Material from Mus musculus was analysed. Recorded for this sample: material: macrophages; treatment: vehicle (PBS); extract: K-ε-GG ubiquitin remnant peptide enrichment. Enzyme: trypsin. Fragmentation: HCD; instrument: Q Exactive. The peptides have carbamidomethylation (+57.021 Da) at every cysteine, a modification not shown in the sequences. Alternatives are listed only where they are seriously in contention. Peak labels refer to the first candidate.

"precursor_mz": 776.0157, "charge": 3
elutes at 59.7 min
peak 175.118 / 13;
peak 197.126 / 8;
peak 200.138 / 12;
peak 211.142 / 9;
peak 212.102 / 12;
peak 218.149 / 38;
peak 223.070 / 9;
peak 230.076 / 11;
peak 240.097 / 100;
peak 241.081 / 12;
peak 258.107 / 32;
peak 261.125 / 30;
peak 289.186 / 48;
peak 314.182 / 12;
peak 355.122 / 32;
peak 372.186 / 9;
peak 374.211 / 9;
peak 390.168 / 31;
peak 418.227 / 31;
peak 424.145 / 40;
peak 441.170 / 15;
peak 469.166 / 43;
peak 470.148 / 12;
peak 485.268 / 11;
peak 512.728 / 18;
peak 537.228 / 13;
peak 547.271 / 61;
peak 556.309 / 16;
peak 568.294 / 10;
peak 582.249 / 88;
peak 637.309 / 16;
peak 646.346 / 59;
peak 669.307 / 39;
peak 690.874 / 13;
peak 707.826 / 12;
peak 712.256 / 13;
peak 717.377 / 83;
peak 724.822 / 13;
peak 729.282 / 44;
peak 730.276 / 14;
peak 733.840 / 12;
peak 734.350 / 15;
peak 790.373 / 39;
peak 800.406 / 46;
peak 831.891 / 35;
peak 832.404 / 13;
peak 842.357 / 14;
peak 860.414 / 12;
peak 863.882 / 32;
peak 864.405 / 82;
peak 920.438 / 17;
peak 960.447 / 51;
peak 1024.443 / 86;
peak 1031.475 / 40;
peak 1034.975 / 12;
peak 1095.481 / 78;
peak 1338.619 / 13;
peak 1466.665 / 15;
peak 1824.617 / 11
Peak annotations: y2+ +AK 218.149, y3+ +A 289.186, y4+ +E 418.227, y5+ +E 547.271, y6+ +V 646.346, y7+ +A 717.377, y8+ +M[Oxidation] 864.405, y9+ +C 1024.443, y9++ 512.728, y10+ +A 1095.481, y11++ +K[GG] 669.307, y12+ +E 1466.665, y12++ 733.840, y13++ +L 790.373, y14++ +M[Oxidation] 863.882, y15++ +L 920.438, y17++ +DN 1034.975, b2+ +EQ 258.107, y2-H2O+ 200.138, y9-CH4SO+ 960.447, y10-CH4SO+ 1031.475, y11-CH4SO++ 637.309, y12-H2O++ 724.822, y14-CH4SO++ 831.891, b2-H2O+ 240.097, b2-NH3+ 241.081, b3-H2O+ 355.122, b4-H2O+ 469.166, b4-NH3+ 470.148, b5-H2O+ 582.249, b6-H2O+ 729.282, b6-NH3+ 730.276, b7-H2O+ 842.357, internal DN 230.076, internal LM[Oxidation] 261.125, internal K[GG]A 314.182, internal EK[GG] 372.186, internal LM[Oxidation]L 374.211, internal M[Oxidation]LE 390.168, internal LEK[GG] 485.268, internal LEK[GG]A 556.309
Best candidate: EQDNLM[Oxidation]LEK[GG]ACM[Oxidation]AVEEAAK - confident, 99%
Modifications: oxidation on M6, a diglycine remnant of ubiquitin on K9 and oxidation on M12
Formula: C93H156N26O37S3
Matched intensity: 84%
Cleavages seen: 15 of 18
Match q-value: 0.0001
Species: Mus musculus